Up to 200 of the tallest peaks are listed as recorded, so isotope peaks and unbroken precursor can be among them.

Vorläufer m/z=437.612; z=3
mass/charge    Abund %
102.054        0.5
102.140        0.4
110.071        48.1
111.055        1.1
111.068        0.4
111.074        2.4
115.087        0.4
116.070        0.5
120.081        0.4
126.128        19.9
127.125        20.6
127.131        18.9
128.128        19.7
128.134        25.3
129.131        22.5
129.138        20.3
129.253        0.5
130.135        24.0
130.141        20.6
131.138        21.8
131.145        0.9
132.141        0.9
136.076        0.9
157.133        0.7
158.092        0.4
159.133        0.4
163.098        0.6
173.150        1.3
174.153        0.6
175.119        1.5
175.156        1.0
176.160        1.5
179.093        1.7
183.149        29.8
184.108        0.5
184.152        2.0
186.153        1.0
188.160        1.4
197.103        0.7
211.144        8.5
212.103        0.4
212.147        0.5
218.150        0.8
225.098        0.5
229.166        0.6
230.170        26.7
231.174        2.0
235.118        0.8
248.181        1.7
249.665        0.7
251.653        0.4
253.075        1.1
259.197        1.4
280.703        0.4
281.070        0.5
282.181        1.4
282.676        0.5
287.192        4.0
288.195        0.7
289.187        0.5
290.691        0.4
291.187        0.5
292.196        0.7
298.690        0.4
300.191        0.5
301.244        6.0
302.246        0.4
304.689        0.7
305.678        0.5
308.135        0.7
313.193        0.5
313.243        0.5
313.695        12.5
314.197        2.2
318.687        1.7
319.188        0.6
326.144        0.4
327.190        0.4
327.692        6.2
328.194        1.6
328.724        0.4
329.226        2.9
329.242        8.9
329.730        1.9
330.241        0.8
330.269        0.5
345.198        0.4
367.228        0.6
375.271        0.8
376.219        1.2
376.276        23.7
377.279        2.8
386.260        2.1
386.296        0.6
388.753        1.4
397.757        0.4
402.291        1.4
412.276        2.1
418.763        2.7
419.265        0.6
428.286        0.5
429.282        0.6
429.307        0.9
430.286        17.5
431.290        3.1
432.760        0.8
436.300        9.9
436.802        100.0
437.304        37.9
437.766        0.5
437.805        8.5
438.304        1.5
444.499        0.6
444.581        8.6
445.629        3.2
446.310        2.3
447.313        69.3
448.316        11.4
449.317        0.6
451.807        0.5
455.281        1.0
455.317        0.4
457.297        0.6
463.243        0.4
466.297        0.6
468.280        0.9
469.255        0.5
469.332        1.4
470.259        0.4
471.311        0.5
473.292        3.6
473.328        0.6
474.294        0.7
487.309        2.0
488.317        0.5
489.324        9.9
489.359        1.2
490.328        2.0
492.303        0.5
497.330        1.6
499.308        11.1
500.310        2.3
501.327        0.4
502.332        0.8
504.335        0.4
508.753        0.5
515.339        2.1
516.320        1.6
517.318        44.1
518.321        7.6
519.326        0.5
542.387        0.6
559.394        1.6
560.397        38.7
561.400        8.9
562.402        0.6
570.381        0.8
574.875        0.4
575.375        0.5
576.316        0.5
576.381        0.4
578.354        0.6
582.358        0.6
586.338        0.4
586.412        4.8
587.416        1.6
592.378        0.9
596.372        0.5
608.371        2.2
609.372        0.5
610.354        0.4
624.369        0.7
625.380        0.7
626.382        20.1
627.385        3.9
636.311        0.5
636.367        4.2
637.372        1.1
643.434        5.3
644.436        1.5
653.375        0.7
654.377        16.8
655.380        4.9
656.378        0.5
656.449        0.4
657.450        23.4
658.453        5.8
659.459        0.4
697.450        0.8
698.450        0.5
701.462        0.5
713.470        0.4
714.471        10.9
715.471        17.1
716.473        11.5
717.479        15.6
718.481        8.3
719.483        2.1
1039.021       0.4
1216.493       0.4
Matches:
1. (+229.16)-VTSHPLAK(+229.16) (99%)
Formula: C54[13C]8H105N13[15N]2O15
Calculated monoisotopic mass: 1309.8124 Da
Share of listed intensity explained: 67%
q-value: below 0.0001
From protein: Parkinson disease protein 7 homolog (Park7, O88767)
Species: Rattus norvegicus
Residues the ladder does not order: none
Annotated peaks:
* 110.071 = H immonium
* 111.074 = H immonium M+1
* 126.128 = reporter
* 127.125 = reporter
* 127.131 = reporter
* 128.128 = reporter
* 128.134 = reporter
* 129.131 = reporter
* 129.138 = reporter
* 130.135 = reporter
* 130.141 = reporter
* 131.138 = reporter
* 131.145 = reporter
* 132.141 = reporter M+1
* 183.149 = int. PL-CO
* 184.152 = int. PL-CO M+1
* 197.103 = int. SH-CO
* 211.144 = int. PL
* 212.147 = int. PL M+1
* 225.098 = int. SH
* 230.170 = tag ion
* 231.174 = tag ion M+1
* 235.118 = int. HP
* 280.703 = y3++
* 282.181 = int. PLA
* 301.244 = a1
* 302.246 = a1 M+1
* 308.135 = int. TSH-H2O
* 318.687 = b4-H2O++
* 319.188 = b4-H2O++ M+1
* 326.144 = int. TSH
* 327.692 = b4++
* 328.194 = b4++ M+1
* 329.226 = y4++
* 329.242 = b1
* 329.730 = y4++ M+1
* 376.219 = b5++
* 376.276 = y1
* 377.279 = y1 M+1
* 397.757 = y5++
* 402.291 = a2
* 412.276 = b2-H2O
* 430.286 = b2
* 431.290 = b2 M+1
* 432.760 = b6++
* 447.313 = y2
* 448.316 = y2 M+1
* 449.317 = y2 M+2
* 468.280 = b7++
* 489.324 = a3
* 490.328 = a3 M+1
* 499.308 = b3-H2O
* 500.310 = b3-H2O M+1
* 517.318 = b3
* 518.321 = b3 M+1
* 519.326 = b3 M+2
* 542.387 = y3-H2O
* 560.397 = y3
* 561.400 = y3 M+1
* 562.402 = y3 M+2
* 626.382 = a4
* 627.385 = a4 M+1
* 636.367 = b4-H2O
* 637.372 = b4-H2O M+1
* 654.377 = b4
* 655.380 = b4 M+1
* 656.378 = b4 M+2
* 657.450 = y4
* 658.453 = y4 M+1
* 659.459 = y4 M+2

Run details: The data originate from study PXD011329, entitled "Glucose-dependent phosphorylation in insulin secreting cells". In terms of species, the sample is from Rattus norvegicus. Recorded for this sample: strain: INS-1E; material: cell lysate; medium: Krebs-Ringer bicarbonate HEPES buffer; multiplexed conditions: high glucose 16.7 mM and low glucose 2.5 mM at 5, 30 and 60 min. Enzyme: trypsin. For these measurements the instrument was LTQ Orbitrap Elite.